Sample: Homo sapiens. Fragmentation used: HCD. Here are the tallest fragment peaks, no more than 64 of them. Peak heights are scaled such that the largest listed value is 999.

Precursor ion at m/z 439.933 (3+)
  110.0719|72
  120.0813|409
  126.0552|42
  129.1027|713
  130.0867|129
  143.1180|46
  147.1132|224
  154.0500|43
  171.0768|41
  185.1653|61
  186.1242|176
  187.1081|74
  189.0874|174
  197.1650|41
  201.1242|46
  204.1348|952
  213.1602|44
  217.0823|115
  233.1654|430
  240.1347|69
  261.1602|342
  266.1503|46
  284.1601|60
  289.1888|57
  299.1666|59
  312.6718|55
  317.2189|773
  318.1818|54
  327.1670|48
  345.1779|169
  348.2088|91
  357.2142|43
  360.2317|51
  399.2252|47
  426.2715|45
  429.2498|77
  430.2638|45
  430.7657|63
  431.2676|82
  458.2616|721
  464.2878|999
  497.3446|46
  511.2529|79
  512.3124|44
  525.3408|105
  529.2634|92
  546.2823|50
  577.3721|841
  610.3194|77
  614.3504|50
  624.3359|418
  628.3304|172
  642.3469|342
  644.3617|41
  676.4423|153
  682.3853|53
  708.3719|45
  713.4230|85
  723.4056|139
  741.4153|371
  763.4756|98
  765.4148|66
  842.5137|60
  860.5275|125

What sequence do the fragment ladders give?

For the precursor at m/z 439.933 in charge state 3+, the neutral mass is 1316.777 Da.

y series, read from the C-terminus, beginning at water plus a proton (19.018):
y1 147.1132: +128.0954 = K
y2 204.1348: +57.0216 = G
y3 317.2189: +113.0841 = L/I
y4 464.2878: +147.0689 = F
y5 577.3721: +113.0843 = L/I
y6 676.4423: +99.0702 = V
y7 763.4756: +87.0333 = S
y8 860.5275: +97.0519 = P
Spacing between the final y ion and MH+: 457.26 = a stretch of undetermined residues

b ladder, read from the N-terminal end, beginning with a proton (1.007):
b2 217.0823: +216.0750 = a gap, perhaps D + T, or E + S
b3 345.1779: +128.0956 = K
b4 458.2616: +113.0837 = L/I
b6 642.3469: +184.0853 = a gap, perhaps P + S
b7 741.4153: +99.0684 = V

What the steps support is [216.0750 Da]KLPSVLFLGK; they leave the rest open. L stands for leucine or isoleucine, which have the same mass.

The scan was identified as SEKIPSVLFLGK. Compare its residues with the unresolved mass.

SE accounts for the 216.0750 gap (calc. 216.075).
Its calculated mass is 1316.770 Da, and the precursor gives 1316.777.

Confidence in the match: firm
Marked peaks: [(120.0813, "imm(F)"), (129.1027, "y1-18"), (130.0867, "y1-17"), (147.1132, "y1"), (185.1653, "int VL-28"), (186.1242, "y2-18"), (187.1081, "y2-17"), (189.0874, "a2"), (204.1348, "y2"), (213.1602, "int VL"), (217.0823, "b2"), (233.1654, "int LF-28"), (261.1602, "int LF"), (266.1503, "int PSV-18"), (284.1601, "int PSV"), (289.1888, "y5(2+)"), (312.6718, "b6-18(2+)"), (317.2189, "y3"), (318.1818, "int FLG"), (327.1670, "b3-18"), (345.1779, "b3"), (360.2317, "int VLF"), (426.2715, "int KIPS"), (430.2638, "a4"), (430.7657, "y8(2+)"), (431.2676, "int LFLG"), (458.2616, "b4"), (464.2878, "y4"), (577.3721, "y5"), (614.3504, "a6"), (624.3359, "b6-18"), (642.3469, "b6"), (676.4423, "y6"), (713.4230, "a7"), (723.4056, "b7-18"), (741.4153, "b7"), (763.4756, "y7"), (842.5137, "y8-18"), (860.5275, "y8")]